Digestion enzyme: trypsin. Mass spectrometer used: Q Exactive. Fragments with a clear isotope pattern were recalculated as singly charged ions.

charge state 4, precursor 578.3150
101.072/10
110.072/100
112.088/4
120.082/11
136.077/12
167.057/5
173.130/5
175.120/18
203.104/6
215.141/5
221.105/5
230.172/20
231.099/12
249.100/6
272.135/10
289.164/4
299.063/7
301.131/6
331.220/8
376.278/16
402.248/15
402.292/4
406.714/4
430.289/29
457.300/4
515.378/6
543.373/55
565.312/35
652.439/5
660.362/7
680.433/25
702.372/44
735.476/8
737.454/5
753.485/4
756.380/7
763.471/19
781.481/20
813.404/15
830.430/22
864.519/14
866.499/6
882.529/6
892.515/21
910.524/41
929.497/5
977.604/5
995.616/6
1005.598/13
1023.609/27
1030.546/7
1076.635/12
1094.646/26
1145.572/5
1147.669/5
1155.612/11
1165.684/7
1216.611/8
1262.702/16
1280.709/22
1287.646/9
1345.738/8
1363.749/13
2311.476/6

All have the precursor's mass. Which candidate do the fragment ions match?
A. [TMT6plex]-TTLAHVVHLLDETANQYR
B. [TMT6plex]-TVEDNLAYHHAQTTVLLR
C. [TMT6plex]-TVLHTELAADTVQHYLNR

Answer: C

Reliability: 99%
Fragment ions: imm(H) at 110.07, b3 at 543.37, y5 at 702.37, b6 at 910.52, y4 at 565.31, b2 at 430.29, b7 at 1023.61, b8 at 1094.65, b4 at 680.43, y6 at 830.43, b10 at 1280.71, b6-H2O at 892.52, tag ion at 230.17, b5 at 781.48, b5-H2O at 763.47, y1 at 175.12, b10-H2O at 1262.70, y3 at 402.25, y6-NH3 at 813.40, b11-H2O at 1363.75, b7-H2O at 1005.60, b8-H2O at 1076.64, internal-TE at 231.10, imm(Y) at 136.08, y2-NH3 at 272.14, imm(Q) at 101.07, y11 at 1287.65, y10 at 1216.61, b1 at 331.22, y8 at 1030.55, b9 at 1165.68, y13-H2O++ at 756.38, a7 at 995.62, internal-HY at 301.13, internal-TE-CO at 203.10, a3 at 515.38, a6 at 882.53, y9 at 1145.57, a4 at 652.44, y7 at 929.50, b9-H2O at 1147.67, y2 at 289.16, imm(R-NH3) at 112.09, a5 at 753.49, a2 at 402.29